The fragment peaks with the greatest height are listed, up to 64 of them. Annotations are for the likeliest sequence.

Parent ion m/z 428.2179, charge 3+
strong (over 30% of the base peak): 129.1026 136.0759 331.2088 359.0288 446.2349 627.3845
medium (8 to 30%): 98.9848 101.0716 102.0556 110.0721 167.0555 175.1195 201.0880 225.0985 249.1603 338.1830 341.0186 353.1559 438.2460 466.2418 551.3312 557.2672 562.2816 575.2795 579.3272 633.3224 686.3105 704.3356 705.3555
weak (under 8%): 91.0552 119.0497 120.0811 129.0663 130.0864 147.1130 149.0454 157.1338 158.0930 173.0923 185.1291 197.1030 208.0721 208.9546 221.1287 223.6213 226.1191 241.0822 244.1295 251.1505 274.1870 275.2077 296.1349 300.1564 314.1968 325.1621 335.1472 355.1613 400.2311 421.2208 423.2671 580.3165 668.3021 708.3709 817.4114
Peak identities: y1+ (175.12), y2+ (274.19), y3+ (331.21), y4+ (446.23), y4++ (223.62), y5+ (575.28), y7+ (817.41), b2+ (129.07), b4+ (353.16), b5+ (466.24), b6+ (579.33), b7+ (708.37), y1-NH3+ (158.09), y5-H2O+ (557.27), y6-H2O+ (686.31), b4-H2O+ (335.15), a2+ (101.07), a4+ (325.16), a5+ (438.25), a6+ (551.33), int(ASH) (296.13), int(SHI) (338.18), Imm-E (102.06), Imm-H (110.07)
Call: GASHIIEEN(deam)GVR (confident, 99%)
Chemical formula: C53H87N17O20; Theoretical neutral mass: 1281.6313 Da; Mass error: +0.4 ppm; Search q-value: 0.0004; Observed mass: 1281.632 Da

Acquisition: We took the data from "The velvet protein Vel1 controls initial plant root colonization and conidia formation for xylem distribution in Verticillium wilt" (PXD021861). The sample was prepared from Verticillium dahliae JR2. Recorded for this sample: strain: JR2; material: mycelium; medium: potato dextrose medium; time: 72 h growth; extract: GFP-Trap affinity pull-down. Peptides were generated by digestion with trypsin. Instrument = Q Exactive HF. Fragments with a clear isotope pattern were recalculated as singly charged ions.